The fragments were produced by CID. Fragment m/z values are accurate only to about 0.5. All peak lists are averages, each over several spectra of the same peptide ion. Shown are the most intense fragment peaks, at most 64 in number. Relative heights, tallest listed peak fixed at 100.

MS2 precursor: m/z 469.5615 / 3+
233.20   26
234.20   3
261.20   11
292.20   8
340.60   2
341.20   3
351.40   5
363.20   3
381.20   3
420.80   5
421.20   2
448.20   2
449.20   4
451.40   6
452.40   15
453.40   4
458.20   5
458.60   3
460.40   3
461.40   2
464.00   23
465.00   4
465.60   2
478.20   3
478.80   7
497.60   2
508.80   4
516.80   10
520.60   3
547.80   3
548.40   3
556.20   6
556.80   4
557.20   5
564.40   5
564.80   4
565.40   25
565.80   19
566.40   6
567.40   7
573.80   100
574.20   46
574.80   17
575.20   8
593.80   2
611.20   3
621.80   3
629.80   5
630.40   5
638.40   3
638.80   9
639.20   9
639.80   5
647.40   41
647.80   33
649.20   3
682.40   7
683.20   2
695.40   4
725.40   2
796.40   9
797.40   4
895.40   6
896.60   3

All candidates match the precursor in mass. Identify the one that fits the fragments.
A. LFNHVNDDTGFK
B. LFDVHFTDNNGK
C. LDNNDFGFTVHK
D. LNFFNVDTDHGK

Best fit: A
Per candidate, the matched b and y ions number 19 for A, 5 for B, 2 for C and 5 for D.

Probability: 0.99
Peak assignments: y4+ 452.40 | y5+ +D 567.40 | y6+ +D 682.40 | y7+ +N 796.40 | y8+ +V 895.40 | y9++ +H 516.80 | y10++ +N 573.80 | y11++ +F 647.40 | b2+ +LF 261.20 | b6+ 725.40 | b7++ +D 420.80 | a2+ 233.20 | parent-H2O+++ 464.00 | y4+ isotope 453.40 | y7+ isotope 797.40 | y8+ isotope 896.60